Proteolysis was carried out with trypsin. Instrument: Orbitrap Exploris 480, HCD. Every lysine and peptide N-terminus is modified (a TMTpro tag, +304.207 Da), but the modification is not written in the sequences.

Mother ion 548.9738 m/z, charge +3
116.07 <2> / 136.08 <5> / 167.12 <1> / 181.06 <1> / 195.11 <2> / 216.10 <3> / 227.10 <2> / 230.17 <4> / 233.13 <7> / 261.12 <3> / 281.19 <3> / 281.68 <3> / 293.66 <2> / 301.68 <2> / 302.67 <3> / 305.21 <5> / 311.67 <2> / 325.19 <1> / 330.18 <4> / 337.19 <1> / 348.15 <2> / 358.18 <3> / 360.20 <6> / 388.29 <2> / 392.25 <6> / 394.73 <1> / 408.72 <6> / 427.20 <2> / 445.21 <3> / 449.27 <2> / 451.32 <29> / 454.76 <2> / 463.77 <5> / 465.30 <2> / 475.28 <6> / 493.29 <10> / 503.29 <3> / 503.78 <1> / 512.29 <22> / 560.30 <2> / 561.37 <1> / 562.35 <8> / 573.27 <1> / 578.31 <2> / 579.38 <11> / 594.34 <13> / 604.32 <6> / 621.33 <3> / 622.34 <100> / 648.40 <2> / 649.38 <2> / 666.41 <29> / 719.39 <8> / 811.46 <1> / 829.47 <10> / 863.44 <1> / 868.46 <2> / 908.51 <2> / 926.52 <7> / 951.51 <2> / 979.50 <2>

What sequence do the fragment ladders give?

Charge 3+ and m/z 548.9738 put the neutral mass of the precursor at 1643.900 Da.

y fragments, read from the C-terminus, starting with one water and one proton (19.018):
y1 451.32: +432.30 = K(+304.21)
y2 579.38: +128.06 = Q
y3 666.41: +87.03 = S
y4 829.47: +163.06 = Y
y5 926.52: +97.05 = P
Gap from the last y ion to MH+: 718.39 = an unread stretch

Series: b; read from: N-terminus; start: a proton (1.007):
b1 392.25: +391.24 = S with the terminal +304.21
b2 493.29: +101.04 = T
b3 622.34: +129.05 = E
b4 719.39: +97.05 = P
b6 979.50: +260.11 = a gap consistent with L/I + M(+15.99), or P + Y
What remains between the final b ion and the whole peptide (MH+, less water)? 647.40 = an unread stretch

Peptide match STEPPYSQK; calc. mass 1643.902 Da.

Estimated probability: 99%
Fragment assignments: 622.34 = b3+ | 666.41 = y3+ | 451.32 = y1+ | 512.29 = y6++ | 594.34 = a3+ | 579.38 = y2+ | 493.29 = b2+ | 829.47 = y4+ | 719.39 = b4+ | 562.35 = y2-NH3+ | 926.52 = y5+ | 233.13 = int. PY-CO | 475.28 = b2-H2O+ | 604.32 = b3-H2O+ | 392.25 = b1+ | 463.77 = y5++ | 136.08 = Y immonium | 305.21 = tag ion | 358.18 = int. PPY | 503.29 = y6-H2O++ | 281.68 = y2-NH3++ | 261.12 = int. PY | 445.21 = int. PPYS | 216.10 = int. SQ | 454.76 = y5-H2O++ | 227.10 = int. EP | 649.38 = y3-NH3+ | 648.40 = y3-H2O+ | 979.50 = b6+ | 195.11 = int. PP | 951.51 = a6+ | 348.15 = int. PYS | 465.30 = a2+ | 908.51 = y5-H2O+ | 561.37 = y2-H2O+ | 811.46 = y4-H2O+ | 573.27 = int. PPYSQ | 503.78 = y6-NH3++ | 167.12 = int. PP-CO | 325.19 = y3-NH3++